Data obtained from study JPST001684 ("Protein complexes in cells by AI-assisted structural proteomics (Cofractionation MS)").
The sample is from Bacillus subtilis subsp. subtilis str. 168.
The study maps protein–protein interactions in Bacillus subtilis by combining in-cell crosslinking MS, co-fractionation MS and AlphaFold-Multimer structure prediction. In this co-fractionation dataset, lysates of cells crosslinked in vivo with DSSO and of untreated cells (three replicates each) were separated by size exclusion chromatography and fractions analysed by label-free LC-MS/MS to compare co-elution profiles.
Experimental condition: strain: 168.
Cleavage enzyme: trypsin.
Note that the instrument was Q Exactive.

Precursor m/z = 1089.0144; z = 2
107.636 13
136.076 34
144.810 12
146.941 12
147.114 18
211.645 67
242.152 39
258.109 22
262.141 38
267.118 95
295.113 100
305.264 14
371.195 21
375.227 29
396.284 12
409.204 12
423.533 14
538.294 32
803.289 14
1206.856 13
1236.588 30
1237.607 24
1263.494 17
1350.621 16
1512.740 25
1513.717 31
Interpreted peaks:
| m/z | ion |
|---|---|
| 136.08 | immonium Y |
| 147.11 | y1 |
| 242.15 | int(LQ) |
| 258.11 | int(QE) |
| 262.14 | y2 |
| 267.12 | a2 |
| 295.11 | b2 |
| 371.20 | int(LQE) |
| 375.23 | y3 |
| 538.29 | y4 |
| 1236.59 | y10 |
| 1512.74 | y12 |
Plausible peptides: {"MYLQEYINDQNQVYLDK": "90%"}
Modifications: none
Theoretical neutral mass: 2176.0147 Da
Error: -0.2 ppm
Explained intensity: 64%
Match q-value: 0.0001
Source protein: Poly(glycerol-phosphate) alpha-glucosyltransferase (tagE, P13484)
Protein positions: 182-198
Species: Bacillus subtilis
Residues whose order the peaks leave open: M1-Y2, L3-E5, Y6-I7, N8-V13